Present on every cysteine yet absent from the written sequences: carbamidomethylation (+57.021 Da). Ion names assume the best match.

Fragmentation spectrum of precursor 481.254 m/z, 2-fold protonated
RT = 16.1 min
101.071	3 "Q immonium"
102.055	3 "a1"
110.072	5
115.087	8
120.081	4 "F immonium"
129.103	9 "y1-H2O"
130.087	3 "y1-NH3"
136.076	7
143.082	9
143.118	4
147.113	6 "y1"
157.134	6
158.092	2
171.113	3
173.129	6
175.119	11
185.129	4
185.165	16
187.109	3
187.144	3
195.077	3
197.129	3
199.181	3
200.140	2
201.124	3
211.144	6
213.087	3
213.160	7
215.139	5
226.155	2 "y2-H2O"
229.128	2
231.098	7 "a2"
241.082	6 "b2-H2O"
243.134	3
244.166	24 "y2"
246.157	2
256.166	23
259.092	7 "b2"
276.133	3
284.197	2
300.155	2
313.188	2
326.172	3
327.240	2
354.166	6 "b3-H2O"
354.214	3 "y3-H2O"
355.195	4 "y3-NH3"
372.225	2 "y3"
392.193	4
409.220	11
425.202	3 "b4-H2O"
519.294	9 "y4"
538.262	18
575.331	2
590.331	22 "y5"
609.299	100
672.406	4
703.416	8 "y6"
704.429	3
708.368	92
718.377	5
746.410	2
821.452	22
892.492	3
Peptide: EEIAFQPK (99%)
Chemical formula: C44H68N10O14
Calculated monoisotopic mass: 960.4916 Da
Explained intensity: 23%
Backbone bonds with an ion: 6 of 7
Protein's organism: Vibrio cholerae

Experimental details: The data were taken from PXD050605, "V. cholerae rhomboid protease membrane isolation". Organism of origin: Vibrio cholerae O1 biovar El Tor str. N16961. Experimental condition: strain: N16961; material: membrane fraction; fraction: gel band 10. The protease used was trypsin. The instrument was Orbitrap Fusion Lumos.